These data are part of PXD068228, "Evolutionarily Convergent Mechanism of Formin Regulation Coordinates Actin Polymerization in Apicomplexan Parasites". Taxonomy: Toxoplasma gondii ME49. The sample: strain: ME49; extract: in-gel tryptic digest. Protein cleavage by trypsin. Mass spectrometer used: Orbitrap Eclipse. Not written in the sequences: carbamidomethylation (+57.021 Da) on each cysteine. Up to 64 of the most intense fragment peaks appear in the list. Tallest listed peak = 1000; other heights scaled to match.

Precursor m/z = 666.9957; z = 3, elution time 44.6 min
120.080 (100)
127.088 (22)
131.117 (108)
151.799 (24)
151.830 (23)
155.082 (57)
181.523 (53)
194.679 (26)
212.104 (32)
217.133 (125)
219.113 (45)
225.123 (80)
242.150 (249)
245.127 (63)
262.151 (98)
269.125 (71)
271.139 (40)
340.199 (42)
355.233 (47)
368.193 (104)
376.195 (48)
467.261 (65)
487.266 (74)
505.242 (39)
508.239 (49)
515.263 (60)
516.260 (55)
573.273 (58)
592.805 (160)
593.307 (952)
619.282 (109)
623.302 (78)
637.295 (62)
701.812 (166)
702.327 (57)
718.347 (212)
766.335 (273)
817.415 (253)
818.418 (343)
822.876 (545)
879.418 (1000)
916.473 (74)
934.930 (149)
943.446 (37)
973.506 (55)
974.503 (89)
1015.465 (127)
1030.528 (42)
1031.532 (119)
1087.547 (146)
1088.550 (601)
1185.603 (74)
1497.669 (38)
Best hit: LQILEEQNPEREEESR
Conf.: secure, 99%
Other candidates: none
Elemental formula: C82H135N25O33; Calculated monoisotopic mass: 1997.9654 Da; Matched intensity: 36%; Cleavages seen: 7 of 15; Protein: ATP-dependent RNA helicase (TGME49_251480, S8EW15); Organism: Toxoplasma gondii; Stretches of unproven order: Q7-E14, S15-R16
Fragment annotation:
y_14^2	879.418
y_13^2	822.876
y_12^2	766.335
b_2	242.150
y_11^2	701.812
y_15-17^2	934.930
y_2	262.151
b_2-17	225.123
y_2-17	245.127
y_10^2	637.295
b_3	355.233
y_15^2	943.446
Apparently also in the isolation window: FPGGGVVVNESGGR, 2+, precursor 666.34. Ions: y_4 376.195, b_6 515.263, y_6 619.282, y_7 718.347, y_8 817.415, y_10 973.506, y_11 1030.528, y_12 1087.547